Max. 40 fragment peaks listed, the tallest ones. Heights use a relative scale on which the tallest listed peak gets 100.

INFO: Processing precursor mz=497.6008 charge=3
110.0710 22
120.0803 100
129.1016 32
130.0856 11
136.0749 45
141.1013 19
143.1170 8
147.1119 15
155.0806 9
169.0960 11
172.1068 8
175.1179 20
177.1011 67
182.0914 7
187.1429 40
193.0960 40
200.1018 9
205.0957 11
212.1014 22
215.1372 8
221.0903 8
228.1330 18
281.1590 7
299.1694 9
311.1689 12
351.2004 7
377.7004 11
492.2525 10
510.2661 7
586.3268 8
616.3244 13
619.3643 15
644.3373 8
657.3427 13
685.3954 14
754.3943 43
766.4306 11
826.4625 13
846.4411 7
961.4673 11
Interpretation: QAVPNVQPPTHFR, probability 0.99
Chemical formula: C67H103N21O18
Error: +1.1 ppm
Matched intensity: 37%
Backbone bonds with an ion: 6 of 12
Source protein: PsbP C-terminal domain-containing protein (PTTT1_LOCUS47883, A0A8J9X9D9)
Location: 163-175
Taxon: Phaeodactylum tricornutum
Observed mass: 1489.781 Da
Order not shown by the fragments: Q1-A2, P4-N5, V6-Q7, P9-F12
Interpreted peaks:
mz,ion
120.0803,F immonium
754.3943,y6
110.0710,H immonium
175.1179,y1
657.3427,y5
311.1689,internal VPN
377.7004,y6 2+
492.2525,b5-H2O
200.1018,b2
299.1694,b3
172.1068,a2
510.2661,b5
281.1590,b3-H2O
182.0914,b2-H2O

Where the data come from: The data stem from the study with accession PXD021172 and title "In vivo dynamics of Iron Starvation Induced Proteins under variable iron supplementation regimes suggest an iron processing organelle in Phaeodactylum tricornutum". The sample originates from Phaeodactylum tricornutum. Conditions of this sample: material: cells. For digestion, trypsin was used. Tandem mass spectra were obtained on Q Exactive Plus.